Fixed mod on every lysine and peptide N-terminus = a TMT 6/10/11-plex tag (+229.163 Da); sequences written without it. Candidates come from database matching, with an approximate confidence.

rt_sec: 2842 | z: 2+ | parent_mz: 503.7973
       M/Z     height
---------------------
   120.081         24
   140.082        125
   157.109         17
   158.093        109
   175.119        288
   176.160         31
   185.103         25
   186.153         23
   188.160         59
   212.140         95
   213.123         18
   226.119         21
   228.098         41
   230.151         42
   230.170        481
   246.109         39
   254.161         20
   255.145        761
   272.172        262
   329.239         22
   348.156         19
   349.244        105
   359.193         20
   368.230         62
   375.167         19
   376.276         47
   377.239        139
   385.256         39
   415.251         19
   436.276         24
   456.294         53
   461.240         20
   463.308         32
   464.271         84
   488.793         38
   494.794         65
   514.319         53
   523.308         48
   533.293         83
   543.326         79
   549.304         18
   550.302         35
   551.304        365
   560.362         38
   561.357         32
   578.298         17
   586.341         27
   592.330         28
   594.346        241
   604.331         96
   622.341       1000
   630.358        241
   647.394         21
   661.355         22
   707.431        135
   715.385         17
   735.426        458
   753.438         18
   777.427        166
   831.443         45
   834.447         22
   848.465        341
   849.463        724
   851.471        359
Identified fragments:
175.119,y1
272.172,y2
385.256,y3
456.294,y4
543.326,y5
630.358,y6
377.239,b1
464.271,b2
551.304,b3
622.341,b4
735.426,b5
157.109,y1-H2O
158.093,y1-NH3
254.161,y2-H2O
255.145,y2-NH3
368.230,y3-NH3
533.293,b3-H2O
604.331,b4-H2O
349.244,a1
436.276,a2
523.308,a3
594.346,a4
707.431,a5
494.794,parent-H2O 2+
228.098,internal-SSA-H2O
246.109,internal-SSA
359.193,internal-SSAL
120.081,imm F
230.170,whole tag
Match: FSSALPR
Estimated confidence: 99%
Elemental formula: C43[13C]4H76N11[15N]O12 | Calculated mass: 1005.5810 Da | Error: -1.0 ppm | Backbone bonds with an ion: 6 of 6 | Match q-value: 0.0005 | Residues whose order the peaks leave open: none

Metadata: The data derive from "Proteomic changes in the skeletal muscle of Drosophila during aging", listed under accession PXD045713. In terms of species, the sample is from Drosophila melanogaster. Recorded for this sample: run type: fraction series; strain: w1118; material: thorax (skeletal muscle), male; mixed conditions: age 1 week and 8 weeks; fraction: 2. The proteins underwent trypsin digestion. Mass spectrometer Orbitrap Fusion, fragmentation HCD.